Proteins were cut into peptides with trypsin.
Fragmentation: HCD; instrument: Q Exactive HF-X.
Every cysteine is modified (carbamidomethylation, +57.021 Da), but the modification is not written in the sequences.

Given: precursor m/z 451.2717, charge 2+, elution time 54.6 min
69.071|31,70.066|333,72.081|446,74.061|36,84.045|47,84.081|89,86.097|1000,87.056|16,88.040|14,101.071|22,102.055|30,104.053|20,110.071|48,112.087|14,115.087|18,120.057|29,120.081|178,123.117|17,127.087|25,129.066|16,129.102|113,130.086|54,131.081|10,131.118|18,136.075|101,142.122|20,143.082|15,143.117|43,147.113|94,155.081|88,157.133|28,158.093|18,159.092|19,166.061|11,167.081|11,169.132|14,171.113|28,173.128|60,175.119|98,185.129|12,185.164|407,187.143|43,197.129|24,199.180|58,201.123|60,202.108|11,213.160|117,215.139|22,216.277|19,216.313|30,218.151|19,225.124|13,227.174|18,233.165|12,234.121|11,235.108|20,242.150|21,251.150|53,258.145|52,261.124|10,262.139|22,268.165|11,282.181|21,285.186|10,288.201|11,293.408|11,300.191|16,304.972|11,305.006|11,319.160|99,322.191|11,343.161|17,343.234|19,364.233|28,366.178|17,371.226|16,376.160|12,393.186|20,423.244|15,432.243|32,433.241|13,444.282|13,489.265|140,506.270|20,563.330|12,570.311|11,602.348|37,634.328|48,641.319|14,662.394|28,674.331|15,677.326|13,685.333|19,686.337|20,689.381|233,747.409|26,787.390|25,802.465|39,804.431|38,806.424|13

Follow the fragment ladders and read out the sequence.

Since the precursor at m/z 451.2717 has charge 2+, its neutral mass is 900.529 Da.

y ladder from the C-terminus, baseline water + proton = 19.018:
y1 147.113: +128.095 = K
y2 262.139: +115.026 = D
y3 319.160: +57.021 = G
y4 432.243: +113.083 = L/I
y5 489.265: +57.022 = G
y6 602.348: +113.083 = L/I
y7 689.381: +87.033 = S
y8 802.465: +113.084 = L/I
MH+ - last y ion: 99.07 = V

The b ladder begins at 1.007 (a proton) and is read from the N-terminus:
b2 213.160: +212.153 = tentatively L/I + V, order unknown
b3 300.191: +87.031 = S

The matching sequence is VLSIGIGDK, which has a calculated mass of 900.528 Da. Note that the steps do not separate L from I.

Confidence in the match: almost certain, 99%
Annotation:
147.113	y(1) +K
262.139	y(2) +D
319.160	y(3) +G
432.243	y(4) +I
489.265	y(5) +G
602.348	y(6) +I
689.381	y(7) +S
802.465	y(8) +L
213.160	b(2) +VL
300.191	b(3) +S
129.102	y(1)-H2O
130.086	y(1)-NH3
282.181	b(3)-H2O
185.164	a(2)
143.117	int IG-CO
171.113	int IG
173.128	int LS-CO
201.123	int LS
258.145	int SIG
343.161	int GIGD
371.226	int LSIG
72.081	immonium V
84.081	immonium K-NH3
86.097	immonium L/I
88.040	immonium D